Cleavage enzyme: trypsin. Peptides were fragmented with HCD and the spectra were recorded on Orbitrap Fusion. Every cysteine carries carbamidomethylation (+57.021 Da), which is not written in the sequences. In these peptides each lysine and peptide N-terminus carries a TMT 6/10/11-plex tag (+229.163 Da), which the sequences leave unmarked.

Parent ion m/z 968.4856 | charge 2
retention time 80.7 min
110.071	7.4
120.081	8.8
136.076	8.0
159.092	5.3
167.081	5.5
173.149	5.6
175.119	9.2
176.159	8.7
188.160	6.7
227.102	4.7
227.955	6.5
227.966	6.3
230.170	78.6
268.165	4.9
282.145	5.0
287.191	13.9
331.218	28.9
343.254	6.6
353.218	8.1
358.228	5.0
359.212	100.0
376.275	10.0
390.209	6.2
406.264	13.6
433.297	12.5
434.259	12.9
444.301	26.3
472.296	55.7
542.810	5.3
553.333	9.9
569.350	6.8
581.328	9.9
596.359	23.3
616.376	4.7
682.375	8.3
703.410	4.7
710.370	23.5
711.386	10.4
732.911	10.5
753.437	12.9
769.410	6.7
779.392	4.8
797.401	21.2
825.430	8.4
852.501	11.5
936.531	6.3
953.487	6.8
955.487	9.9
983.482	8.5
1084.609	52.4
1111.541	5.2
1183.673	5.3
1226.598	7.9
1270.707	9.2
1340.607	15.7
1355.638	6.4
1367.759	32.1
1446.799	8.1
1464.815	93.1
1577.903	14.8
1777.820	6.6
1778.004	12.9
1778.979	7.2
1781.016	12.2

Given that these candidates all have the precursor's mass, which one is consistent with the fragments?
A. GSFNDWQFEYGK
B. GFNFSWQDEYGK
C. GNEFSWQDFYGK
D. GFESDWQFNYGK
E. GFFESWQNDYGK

Option: E; peptide: GFFESWQNDYGK.

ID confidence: 99%
Explained peaks: y1+ = 376.275, y2+ = 433.297, y3+ = 596.359, y4+ = 711.386, y5+ = 825.430, y6+ = 953.487, y8+ = 1226.598, y9+ = 1355.638, b1+ = 287.191, b2+ = 434.259, b3+ = 581.328, b4+ = 710.370, b5+ = 797.401, b6+ = 983.482, b7+ = 1111.541, b9+ = 1340.607, b5-H2O+ = 779.392, a2+ = 406.264, a3+ = 553.333, a4+ = 682.375, a5+ = 769.410, a6+ = 955.487, imm. F = 120.081, imm. Y = 136.076, imm. W = 159.092, intact tag = 230.170